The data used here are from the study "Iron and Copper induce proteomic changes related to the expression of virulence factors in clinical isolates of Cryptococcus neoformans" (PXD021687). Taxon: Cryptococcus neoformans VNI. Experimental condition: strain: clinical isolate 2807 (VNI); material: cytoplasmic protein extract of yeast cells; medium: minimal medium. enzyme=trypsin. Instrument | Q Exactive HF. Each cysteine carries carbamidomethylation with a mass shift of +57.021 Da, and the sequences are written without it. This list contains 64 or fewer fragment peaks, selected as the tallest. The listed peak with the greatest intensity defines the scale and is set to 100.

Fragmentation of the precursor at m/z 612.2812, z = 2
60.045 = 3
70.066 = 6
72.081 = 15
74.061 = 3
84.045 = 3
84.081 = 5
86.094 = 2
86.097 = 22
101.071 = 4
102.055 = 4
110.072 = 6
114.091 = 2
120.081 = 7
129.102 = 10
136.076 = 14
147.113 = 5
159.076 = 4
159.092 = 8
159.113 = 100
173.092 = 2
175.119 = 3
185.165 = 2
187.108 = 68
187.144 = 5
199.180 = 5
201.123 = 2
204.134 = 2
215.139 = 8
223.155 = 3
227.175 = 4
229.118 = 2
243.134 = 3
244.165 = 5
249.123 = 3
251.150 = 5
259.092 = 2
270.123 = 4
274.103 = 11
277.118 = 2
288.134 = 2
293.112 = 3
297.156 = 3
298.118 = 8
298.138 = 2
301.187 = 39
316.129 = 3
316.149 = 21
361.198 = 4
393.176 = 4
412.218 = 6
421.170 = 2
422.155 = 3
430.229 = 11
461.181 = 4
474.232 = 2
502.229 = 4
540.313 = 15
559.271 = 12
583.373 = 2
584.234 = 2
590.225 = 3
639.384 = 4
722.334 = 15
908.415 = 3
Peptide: SVEWYEEPGK
P(correct): 99%
Not ruled out: none
Elemental formula: C56H78N12O19 | Calculated mass: 1222.5506 Da | Intensity explained: 71% | Cleavages seen: 8 of 9 | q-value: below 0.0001 | From protein: NAD binding dehydrogenase (CNAG_07965, T2BPA6) | Protein positions: 327-336 | Protein's organism: Cryptococcus neoformans | Neutral mass: 1222.548 Da | Order taken from the database: S1-V2
Annotation:
m/z 147.113: y1
m/z 204.134: y2
m/z 301.187: y3
m/z 430.229: y4
m/z 559.271: y5
m/z 722.334: y6
m/z 908.415: y7
m/z 187.108: b2
m/z 316.149: b3
m/z 502.229: b4
m/z 129.102: y1-H2O
m/z 412.218: y4-H2O
m/z 298.138: b3-H2O
m/z 60.045: a1
m/z 159.113: a2
m/z 474.232: a4
m/z 201.123: VE-CO internal
m/z 229.118: VE internal
m/z 259.092: EE internal
m/z 288.134: EW-CO internal
m/z 293.112: YE internal
m/z 298.118: EW-H2O internal
m/z 316.129: EW internal
m/z 422.155: YEE internal
m/z 70.066: immonium P
m/z 72.081: immonium V
m/z 84.045: immonium E-H2O
m/z 84.081: immonium K-NH3
m/z 102.055: immonium E
m/z 136.076: immonium Y
m/z 159.092: immonium W
Looks chimeric with: TGDFYVPAQPK (2+, m/z 611.81): b2 159.076, y2 244.165, b3 274.103, b4 421.170, y5 540.313, b5 584.234, y6 639.384